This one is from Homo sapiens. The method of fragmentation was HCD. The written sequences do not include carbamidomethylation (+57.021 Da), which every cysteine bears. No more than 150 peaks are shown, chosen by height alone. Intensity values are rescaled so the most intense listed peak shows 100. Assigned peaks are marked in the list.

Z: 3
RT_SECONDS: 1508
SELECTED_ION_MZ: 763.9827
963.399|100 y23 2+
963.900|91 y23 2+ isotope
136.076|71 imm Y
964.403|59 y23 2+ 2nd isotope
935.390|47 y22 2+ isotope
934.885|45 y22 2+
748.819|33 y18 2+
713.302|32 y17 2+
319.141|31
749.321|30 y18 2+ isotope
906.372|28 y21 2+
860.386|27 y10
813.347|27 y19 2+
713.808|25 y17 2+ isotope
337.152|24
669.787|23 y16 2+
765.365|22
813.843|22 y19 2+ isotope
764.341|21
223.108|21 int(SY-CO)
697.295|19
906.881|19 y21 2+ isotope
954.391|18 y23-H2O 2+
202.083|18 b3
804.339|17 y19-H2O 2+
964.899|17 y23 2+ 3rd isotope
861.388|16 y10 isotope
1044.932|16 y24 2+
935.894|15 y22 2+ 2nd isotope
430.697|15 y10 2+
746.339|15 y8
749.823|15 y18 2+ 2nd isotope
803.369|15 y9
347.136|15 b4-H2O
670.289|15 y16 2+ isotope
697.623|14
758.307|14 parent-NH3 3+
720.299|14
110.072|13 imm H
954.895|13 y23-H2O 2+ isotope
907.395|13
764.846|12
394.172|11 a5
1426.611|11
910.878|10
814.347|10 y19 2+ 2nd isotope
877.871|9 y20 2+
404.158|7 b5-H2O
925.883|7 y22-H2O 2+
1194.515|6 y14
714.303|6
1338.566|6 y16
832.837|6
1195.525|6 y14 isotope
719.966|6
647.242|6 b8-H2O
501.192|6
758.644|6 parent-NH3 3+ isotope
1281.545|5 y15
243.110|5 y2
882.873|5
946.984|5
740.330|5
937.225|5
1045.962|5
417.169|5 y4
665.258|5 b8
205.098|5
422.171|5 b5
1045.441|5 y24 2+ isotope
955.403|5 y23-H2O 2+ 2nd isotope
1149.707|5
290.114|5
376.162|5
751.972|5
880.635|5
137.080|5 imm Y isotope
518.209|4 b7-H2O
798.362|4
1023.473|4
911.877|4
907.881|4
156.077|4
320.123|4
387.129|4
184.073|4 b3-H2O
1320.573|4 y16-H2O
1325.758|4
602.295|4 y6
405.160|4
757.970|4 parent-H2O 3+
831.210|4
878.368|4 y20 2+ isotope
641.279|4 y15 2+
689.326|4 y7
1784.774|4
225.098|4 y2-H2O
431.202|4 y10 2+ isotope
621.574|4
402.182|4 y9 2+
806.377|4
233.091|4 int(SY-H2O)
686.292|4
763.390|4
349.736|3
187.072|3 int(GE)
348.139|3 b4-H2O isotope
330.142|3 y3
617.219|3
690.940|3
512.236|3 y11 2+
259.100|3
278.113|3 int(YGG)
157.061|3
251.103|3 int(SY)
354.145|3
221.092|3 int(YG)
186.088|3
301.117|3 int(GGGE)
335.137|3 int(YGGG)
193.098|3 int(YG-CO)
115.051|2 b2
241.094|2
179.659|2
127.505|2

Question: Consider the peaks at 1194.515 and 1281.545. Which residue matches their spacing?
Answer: The spacing comes out at 87.030. That corresponds to serine (S), residue mass 87.032.

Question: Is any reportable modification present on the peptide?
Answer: No modification to report.

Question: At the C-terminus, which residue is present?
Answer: Serine [S].

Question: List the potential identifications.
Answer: GGSYGGGEEASGSGGGYGGGSGKSSHS (confidence 99%)

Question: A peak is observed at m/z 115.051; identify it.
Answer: That's b2 at m/z 115.051, in other words the first 2 residues (GG), charge 1+.